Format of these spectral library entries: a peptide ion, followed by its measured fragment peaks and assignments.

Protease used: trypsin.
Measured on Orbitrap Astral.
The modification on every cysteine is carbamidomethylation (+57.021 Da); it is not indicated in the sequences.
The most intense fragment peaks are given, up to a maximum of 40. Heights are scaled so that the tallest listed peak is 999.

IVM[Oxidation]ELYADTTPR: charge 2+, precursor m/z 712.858
Masse 129.102 Int. 214
Masse 185.165 Int. 380 (a2)
Masse 213.159 Int. 327 (b2)
Masse 277.084 Int. 313 (int(M[Oxidation]E))
Masse 360.195 Int. 266 (b3)
Masse 390.170 Int. 241 (int(M[Oxidation]EL))
Masse 474.266 Int. 330 (y4)
Masse 484.239 Int. 234
Masse 489.236 Int. 393 (b4)
Masse 660.330 Int. 596 (y6)
Masse 823.393 Int. 999 (y7)
Masse 854.422 Int. 236
Masse 936.475 Int. 284 (y8)
Masse 1065.519 Int. 321 (y9)
Masse 1212.550 Int. 190 (y10)
Estimated confidence: very strong, 99%

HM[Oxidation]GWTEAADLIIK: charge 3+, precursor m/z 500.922
Masse 110.071 Int. 135 (imm H)
Masse 115.086 Int. 104
Masse 120.081 Int. 160
Masse 129.102 Int. 178 (y1-H2O)
Masse 130.065 Int. 999
Masse 130.086 Int. 93 (y1-NH3)
Masse 136.075 Int. 102
Masse 147.112 Int. 210 (y1)
Masse 203.102 Int. 87
Masse 221.103 Int. 99 (b2-CH4SO)
Masse 227.175 Int. 111 (int(LI))
Masse 229.118 Int. 101 (int(DL))
Masse 251.109 Int. 96
Masse 258.108 Int. 137 (int(AAD))
Masse 260.197 Int. 408 (y2)
Masse 276.134 Int. 93
Masse 278.620 Int. 153
Masse 285.101 Int. 262 (b2)
Masse 300.155 Int. 134 (int(ADL))
Masse 342.122 Int. 94 (b3)
Masse 342.202 Int. 115 (int(DLI))
Masse 343.197 Int. 123
Masse 370.643 Int. 91 (b6-H2O++)
Masse 371.191 Int. 204 (int(AADL))
Masse 373.280 Int. 170 (y3)
Masse 413.239 Int. 160 (int(ADLI))
Masse 482.181 Int. 247
Masse 484.275 Int. 165
Masse 486.365 Int. 201 (y4)
Masse 528.201 Int. 263 (b4)
Masse 601.391 Int. 412 (y5)
Masse 611.238 Int. 414 (b5-H2O)
Masse 629.248 Int. 197 (b5)
Masse 672.428 Int. 584 (y6)
Masse 677.343 Int. 142
Masse 694.294 Int. 93 (b6-CH4SO)
Masse 743.466 Int. 642 (y7)
Masse 758.293 Int. 472 (b6)
Masse 829.326 Int. 101 (b7)
Masse 872.507 Int. 265 (y8)
Estimated confidence: very strong, 99%

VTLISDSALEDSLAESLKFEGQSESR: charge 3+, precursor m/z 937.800
Masse 120.080 Int. 277 (imm F)
Masse 128.107 Int. 100
Masse 173.128 Int. 159 (a2)
Masse 183.112 Int. 312 (b2-H2O)
Masse 187.144 Int. 119 (int(TL-CO))
Masse 199.180 Int. 348 (int(LI-CO))
Masse 201.123 Int. 395 (b2)
Masse 215.139 Int. 98 (int(TL))
Masse 227.175 Int. 108 (int(LI))
Masse 262.151 Int. 172 (y2)
Masse 296.196 Int. 999 (b3-H2O)
Masse 314.207 Int. 282 (b3)
Masse 334.139 Int. 122 (int(FEG))
Masse 399.296 Int. 157
Masse 603.262 Int. 99
Masse 663.305 Int. 110 (y6)
Masse 834.414 Int. 96 (y15++)
Masse 908.010 Int. 115
Masse 939.415 Int. 174 (y8)
Masse 956.951 Int. 228
Masse 1012.987 Int. 210 (y18++)
Masse 1024.709 Int. 96
Masse 1048.507 Int. 152 (y19++)
Masse 1049.013 Int. 214 (y19++ M+1)
Masse 1067.509 Int. 185 (y9)
Masse 1092.028 Int. 300 (y20++)
Masse 1149.544 Int. 202 (y21++)
Masse 1150.039 Int. 385 (y21++ M+1)
Masse 1180.596 Int. 135 (y10)
Masse 1184.556 Int. 121
Masse 1189.617 Int. 153
Masse 1193.053 Int. 922 (y22++)
Masse 1249.599 Int. 127 (y23++)
Masse 1250.098 Int. 329 (y23++ M+1)
Masse 1267.625 Int. 133 (y11)
Masse 1268.628 Int. 158 (y11 M+1)
Masse 1306.139 Int. 166 (y24++)
Masse 1307.139 Int. 185
Masse 1396.673 Int. 168 (y12)
Masse 1467.703 Int. 198 (y13)
Estimated confidence: very strong, 99%